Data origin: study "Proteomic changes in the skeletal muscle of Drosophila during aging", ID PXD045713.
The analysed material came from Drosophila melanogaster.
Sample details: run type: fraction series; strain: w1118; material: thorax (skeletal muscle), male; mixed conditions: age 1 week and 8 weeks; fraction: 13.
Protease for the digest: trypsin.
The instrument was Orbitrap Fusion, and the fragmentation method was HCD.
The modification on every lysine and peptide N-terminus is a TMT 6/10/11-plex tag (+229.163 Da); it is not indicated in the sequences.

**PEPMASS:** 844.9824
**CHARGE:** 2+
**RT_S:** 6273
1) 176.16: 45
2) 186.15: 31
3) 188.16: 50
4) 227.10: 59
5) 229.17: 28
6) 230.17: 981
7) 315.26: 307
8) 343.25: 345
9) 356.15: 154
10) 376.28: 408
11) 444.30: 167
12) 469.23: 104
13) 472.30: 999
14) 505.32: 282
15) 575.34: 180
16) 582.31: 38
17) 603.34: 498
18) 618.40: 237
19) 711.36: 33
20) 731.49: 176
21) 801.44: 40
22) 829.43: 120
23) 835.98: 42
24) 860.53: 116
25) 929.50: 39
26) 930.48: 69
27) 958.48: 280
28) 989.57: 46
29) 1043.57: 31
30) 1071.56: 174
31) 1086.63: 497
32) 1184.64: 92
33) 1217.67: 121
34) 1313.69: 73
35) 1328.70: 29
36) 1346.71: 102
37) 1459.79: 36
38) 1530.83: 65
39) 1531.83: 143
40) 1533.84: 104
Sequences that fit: {"IEMPEELLEK": "99%"}
PTMs: only the fixed ones; Chemical formula: C70[13C]8H131N13[15N]2O23S; Precursor error: +1.8 ppm; Matched intensity: 93%; Source protein: Trehalose 6-phosphate phosphatase (Tppl, Q9VM18); Protein's organism: Drosophila melanogaster; Measured neutral mass: 1687.950 Da
Peak assignments: 227.10 int. PE, 230.17 whole tag, 315.26 a1, 343.25 b1, 356.15 int. PEE, 376.28 y1, 444.30 a2, 469.23 int. PEEL, 472.30 b2, 505.32 y2, 575.34 a3, 582.31 int. PEELL, 603.34 b3, 618.40 y3, 711.36 int. PEELLE, 731.49 y4, 801.44 a5, 829.43 b5, 835.98 prec-H2O++, 860.53 y5, 930.48 a6, 958.48 b6, 989.57 y6, 1043.57 a7, 1071.56 b7, 1086.63 y7, 1184.64 b8, 1217.67 y8, 1313.69 b9, 1328.70 y9-H2O, 1346.71 y9